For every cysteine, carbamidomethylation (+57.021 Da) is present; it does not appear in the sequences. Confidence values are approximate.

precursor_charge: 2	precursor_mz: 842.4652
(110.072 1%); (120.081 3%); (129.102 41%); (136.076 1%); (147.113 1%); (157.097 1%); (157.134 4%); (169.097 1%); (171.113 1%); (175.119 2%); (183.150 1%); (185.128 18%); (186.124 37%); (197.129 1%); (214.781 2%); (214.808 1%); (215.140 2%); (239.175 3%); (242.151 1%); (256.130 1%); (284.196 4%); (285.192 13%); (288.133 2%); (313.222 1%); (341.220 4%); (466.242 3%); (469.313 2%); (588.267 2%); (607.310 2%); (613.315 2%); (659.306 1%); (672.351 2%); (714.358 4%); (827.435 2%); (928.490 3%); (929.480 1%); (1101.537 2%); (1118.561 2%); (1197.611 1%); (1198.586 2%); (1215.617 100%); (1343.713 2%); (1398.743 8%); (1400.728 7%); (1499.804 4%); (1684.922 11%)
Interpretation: LAVGKPW[+3.9949]TLTFSFGR
Confidence: 90%
Modifications: oxidation to kynurenine on W7
Calculated monoisotopic mass: 1682.9144 Da
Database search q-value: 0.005
Protein: Fructose-bisphosphate aldolase (LOC100832935, I1GXE4)
Protein positions: 285-299
Species: Brachypodium distachyon
Neutral mass: 1682.916 Da
Order taken from the database: L1-A2, S12-G14
Fragment assignments:
(110.072 1%) "unassigned"; (120.081 3%) "immonium F"; (129.102 41%) "int. VG-28"; (136.076 1%) "unassigned"; (147.113 1%) "unassigned"; (157.097 1%) "int. VG"; (157.134 4%) "a2"; (169.097 1%) "unassigned"; (171.113 1%) "int. AV"; (175.119 2%) "y1"; (183.150 1%) "unassigned"; (185.128 18%) "b2"; (186.124 37%) "int. GK"; (197.129 1%) "int. TL-18"; (214.781 2%) "unassigned"; (214.808 1%) "unassigned"; (215.140 2%) "int. TL"; (239.175 3%) "unassigned"; (242.151 1%) "unassigned"; (256.130 1%) "unassigned"; (284.196 4%) "b3"; (285.192 13%) "int. VGK"; (288.133 2%) "int. PW[+3.9949]"; (313.222 1%) "a4"; (341.220 4%) "b4"; (466.242 3%) "y4"; (469.313 2%) "b5"; (588.267 2%) "unassigned"; (607.310 2%) "unassigned"; (613.315 2%) "y5"; (659.306 1%) "unassigned"; (672.351 2%) "unassigned"; (714.358 4%) "y6"; (827.435 2%) "y7"; (928.490 3%) "y8"; (929.480 1%) "unassigned"; (1101.537 2%) "y9-17"; (1118.561 2%) "y9"; (1197.611 1%) "y10-18"; (1198.586 2%) "y10-17"; (1215.617 100%) "y10"; (1343.713 2%) "y11"; (1398.743 8%) "unassigned"; (1400.728 7%) "y12"; (1499.804 4%) "y13"; (1684.922 11%) "unassigned"

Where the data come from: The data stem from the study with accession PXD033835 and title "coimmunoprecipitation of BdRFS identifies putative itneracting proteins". Sample origin: Brachypodium distachyon. Co-IP eluates run briefly on 12.5% SDS-PAGE, excised as single band, reduced, alkylated, in-gel trypsin digested; nanoLC on C18 PepMap 25 cm, 30 min gradient; Q Exactive HF-X top-15 DDA with HCD. Recorded for this sample: material: leaf; health: healthy; extract: co-immunoprecipitation eluate, in-gel trypsin digest. Proteins were digested with trypsin. Peaks come from MaxQuant's processed lists, in which most multiply charged fragments are given as 1+.